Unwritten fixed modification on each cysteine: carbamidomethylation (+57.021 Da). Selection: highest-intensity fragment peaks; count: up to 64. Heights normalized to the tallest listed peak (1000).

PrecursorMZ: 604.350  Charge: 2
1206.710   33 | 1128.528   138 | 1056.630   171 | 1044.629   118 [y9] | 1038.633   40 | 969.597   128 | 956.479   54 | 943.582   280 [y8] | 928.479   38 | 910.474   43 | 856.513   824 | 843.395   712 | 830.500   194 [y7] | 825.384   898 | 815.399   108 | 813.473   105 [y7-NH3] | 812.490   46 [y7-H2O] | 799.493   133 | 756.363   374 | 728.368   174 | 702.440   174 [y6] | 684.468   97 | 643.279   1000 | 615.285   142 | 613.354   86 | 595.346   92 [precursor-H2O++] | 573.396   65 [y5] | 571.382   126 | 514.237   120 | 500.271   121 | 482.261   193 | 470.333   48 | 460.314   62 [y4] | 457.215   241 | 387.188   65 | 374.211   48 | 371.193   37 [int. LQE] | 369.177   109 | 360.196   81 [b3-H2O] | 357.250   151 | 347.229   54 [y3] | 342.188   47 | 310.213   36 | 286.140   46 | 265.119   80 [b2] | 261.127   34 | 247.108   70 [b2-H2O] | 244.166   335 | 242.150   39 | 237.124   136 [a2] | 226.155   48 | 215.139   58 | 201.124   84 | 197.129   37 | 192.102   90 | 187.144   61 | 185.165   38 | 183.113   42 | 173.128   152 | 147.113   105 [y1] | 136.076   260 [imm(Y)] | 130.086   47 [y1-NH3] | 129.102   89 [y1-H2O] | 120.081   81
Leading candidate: YTLQEILTVK (confidence 99%)
Formula: C56H94N12O17
Bonds covered: 8 of 9
Measured neutral mass: 1206.685 Da
Specificity: one end was not made by the enzyme
Order not fixed by the main ion series: T8-V9

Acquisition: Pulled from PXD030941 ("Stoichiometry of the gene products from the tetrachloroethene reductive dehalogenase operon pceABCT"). Sonication lysis, ultracentrifugation into soluble and membrane fractions, RapiGest, reduction/alkylation, Trypsin/LysC digestion, C18 stage tip; nanoLC C18 150 min gradient on Orbitrap Exploris 480, DDA top10 HCD. Proteins were proteolysed with trypsin. Which instrument? Orbitrap Exploris 480.